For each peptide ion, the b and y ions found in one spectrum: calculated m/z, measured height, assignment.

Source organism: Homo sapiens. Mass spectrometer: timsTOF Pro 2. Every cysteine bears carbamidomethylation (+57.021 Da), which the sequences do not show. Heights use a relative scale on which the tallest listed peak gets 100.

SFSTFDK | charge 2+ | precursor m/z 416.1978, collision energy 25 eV
235.108(3) b2
262.140(10) y2
409.208(16) y3
510.256(12) y4
597.288(100) y5
744.356(13) y6

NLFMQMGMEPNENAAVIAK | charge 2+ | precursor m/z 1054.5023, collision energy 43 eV
218.150(31) y2
331.234(100) y3
375.203(46) b3
430.302(64) y4
506.243(45) b4
634.302(24) b5
765.342(80) b6
822.364(68) b7
953.404(54) b8
1026.558(52) y10
1082.447(38) b9
1155.600(53) y11
1286.641(53) y12
1343.662(49) y13
1474.703(13) y14

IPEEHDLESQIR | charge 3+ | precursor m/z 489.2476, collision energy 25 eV
416.262(12) y3
469.229(15) b4
499.257(13) y8²⁺
503.294(27) y4
563.778(27) y9²⁺
628.299(10) y10²⁺
632.336(25) y5
676.826(100) y11²⁺
721.315(9) b6
745.420(17) y6
860.447(20) y7
997.506(11) y8
1255.591(7) y10